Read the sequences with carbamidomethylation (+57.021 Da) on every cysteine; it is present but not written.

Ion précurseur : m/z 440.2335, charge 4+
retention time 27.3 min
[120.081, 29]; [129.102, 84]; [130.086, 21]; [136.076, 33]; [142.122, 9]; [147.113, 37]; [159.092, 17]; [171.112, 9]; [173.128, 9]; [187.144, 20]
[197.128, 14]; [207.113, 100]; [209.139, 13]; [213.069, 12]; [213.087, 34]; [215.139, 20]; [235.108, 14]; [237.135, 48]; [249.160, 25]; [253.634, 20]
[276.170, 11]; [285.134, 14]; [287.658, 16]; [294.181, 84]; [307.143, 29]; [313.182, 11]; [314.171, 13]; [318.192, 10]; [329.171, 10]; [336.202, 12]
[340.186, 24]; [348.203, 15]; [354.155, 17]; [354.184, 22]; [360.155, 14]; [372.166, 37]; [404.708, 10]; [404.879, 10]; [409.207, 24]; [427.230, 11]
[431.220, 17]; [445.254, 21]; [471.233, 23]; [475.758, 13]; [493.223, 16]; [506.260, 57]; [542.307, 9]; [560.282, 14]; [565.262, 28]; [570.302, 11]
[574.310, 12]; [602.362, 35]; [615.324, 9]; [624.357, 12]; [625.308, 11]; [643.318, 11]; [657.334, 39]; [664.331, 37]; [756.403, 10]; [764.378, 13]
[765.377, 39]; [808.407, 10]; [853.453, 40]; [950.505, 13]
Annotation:
y1	147.113
y2	294.181
y3	409.207
y4	506.260
y4++	253.634
y5	643.318
y6	756.403
y7	853.453
y7++	427.230
y8	950.505
y8++	475.758
b2	235.108
b3	372.166
b4	471.233
b5	570.302
b6++	354.184
b7	808.407
b7++	404.708
y1-H2O	129.102
y1-NH3	130.086
y2-H2O	276.170
y5-H2O	625.308
b3-H2O	354.155
a2	207.113
a5	542.307
internal HV-CO	209.139
internal PD	213.087
internal HV	237.135
internal FH	285.134
internal HVV	336.202
internal PLH	348.203
internal PDF	360.155
internal PPLH	445.254
internal PLHPD	560.282
internal PPLHPD	657.334
imm. F	120.081
Rank 1: SFHVVHTPPLHPDFK
How sure: 99%
Other candidates: -
Mods: none | Formula: C84H120N22O20 | Calculated mass: 1756.9049 Da | Mass error: -0.0 ppm | Matched intensity: 65% | Bonds covered: 13 of 14 | Precursor neutral mass: 1756.905 Da

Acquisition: The specimen is from Homo sapiens. Fragmentation was done with HCD.